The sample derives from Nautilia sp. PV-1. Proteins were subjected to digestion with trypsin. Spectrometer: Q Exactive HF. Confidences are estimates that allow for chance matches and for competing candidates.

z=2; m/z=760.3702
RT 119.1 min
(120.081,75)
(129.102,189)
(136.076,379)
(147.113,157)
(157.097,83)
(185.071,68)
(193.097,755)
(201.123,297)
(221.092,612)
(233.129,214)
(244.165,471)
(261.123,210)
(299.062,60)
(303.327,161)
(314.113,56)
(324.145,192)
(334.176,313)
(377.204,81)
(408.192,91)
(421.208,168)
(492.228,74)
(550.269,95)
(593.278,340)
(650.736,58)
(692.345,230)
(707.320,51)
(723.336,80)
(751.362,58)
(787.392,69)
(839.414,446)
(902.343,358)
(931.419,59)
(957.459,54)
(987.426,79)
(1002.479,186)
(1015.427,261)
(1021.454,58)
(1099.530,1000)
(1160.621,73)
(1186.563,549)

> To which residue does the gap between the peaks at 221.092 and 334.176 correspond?
Gap: 113.084 | Match: leucine or isoleucine (L/I) | Residue mass: 113.084

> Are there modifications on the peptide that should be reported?
None.

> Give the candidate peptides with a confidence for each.
1. GYLSPYFVTDTEK (99%)

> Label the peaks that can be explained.
* 120.081 = immonium F
* 129.102 = y1-H2O
* 136.076 = immonium Y
* 147.113 = y1
* 193.097 = a2
* 201.123 = internal LS
* 221.092 = b2
* 233.129 = internal PY-CO
* 261.123 = internal PY
* 334.176 = b3
* 377.204 = y3
* 408.192 = internal PYF
* 421.208 = b4
* 492.228 = y4
* 550.269 = y9++
* 593.278 = y5
* 692.345 = y6
* 723.336 = internal PYFVTD
* 751.362 = parent-H2O++
* 839.414 = y7
* 1002.479 = y8
* 1099.530 = y9
* 1186.563 = y10

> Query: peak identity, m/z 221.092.
m/z 221.092, ion b2, the first 2 residues (GY), charge 1+.

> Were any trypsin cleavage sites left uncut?
Zero missed sites.